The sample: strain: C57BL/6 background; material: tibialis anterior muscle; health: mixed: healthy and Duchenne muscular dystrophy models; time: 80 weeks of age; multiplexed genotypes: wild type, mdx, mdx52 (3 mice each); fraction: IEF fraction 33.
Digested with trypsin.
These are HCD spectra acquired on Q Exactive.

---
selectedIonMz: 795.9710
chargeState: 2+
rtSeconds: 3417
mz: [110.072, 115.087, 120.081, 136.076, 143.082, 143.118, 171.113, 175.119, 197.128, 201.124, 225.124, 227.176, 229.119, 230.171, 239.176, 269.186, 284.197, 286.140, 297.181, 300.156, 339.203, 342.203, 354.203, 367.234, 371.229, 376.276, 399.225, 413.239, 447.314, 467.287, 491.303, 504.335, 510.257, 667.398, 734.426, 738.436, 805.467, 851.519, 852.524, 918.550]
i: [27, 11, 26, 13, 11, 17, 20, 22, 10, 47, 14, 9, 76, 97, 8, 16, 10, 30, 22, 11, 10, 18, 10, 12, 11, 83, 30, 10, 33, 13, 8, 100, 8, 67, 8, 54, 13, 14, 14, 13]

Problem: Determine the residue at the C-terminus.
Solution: It is lysine (K).

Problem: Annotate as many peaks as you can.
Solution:
- 504.335: y3+
- 230.171: whole tag
- 376.276: y1+
- 229.119: b2+
- 667.398: y4+
- 738.436: y5+
- 201.124: a2+
- 447.314: y2+
- 399.225: b4+
- 286.140: int(GID)
- 171.113: int(LG)
- 342.203: b3+
- 143.118: int(LG-CO)
- 852.524: y6+ 13C
- 851.519: y6+
- 136.076: immonium Y
- 300.156: int(ELG)
- 371.229: a4+
- 413.239: int(ELGI)
- 284.197: int(LGI)
- 227.176: int(LL)

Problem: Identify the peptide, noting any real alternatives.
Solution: VELGIDLLAYGAK(tmt) (prob. 99%)

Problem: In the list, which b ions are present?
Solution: b2, b3 and b4.

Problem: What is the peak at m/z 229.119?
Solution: The identity of the m/z 229.119 peak is b2+: the first 2 residues (VE), charge 1+.

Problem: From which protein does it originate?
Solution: Myozenin-1 (Myoz1, Q9JK37), residues 197 to 209.

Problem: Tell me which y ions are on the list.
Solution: y1, y2, y3, y4, y5 and y6.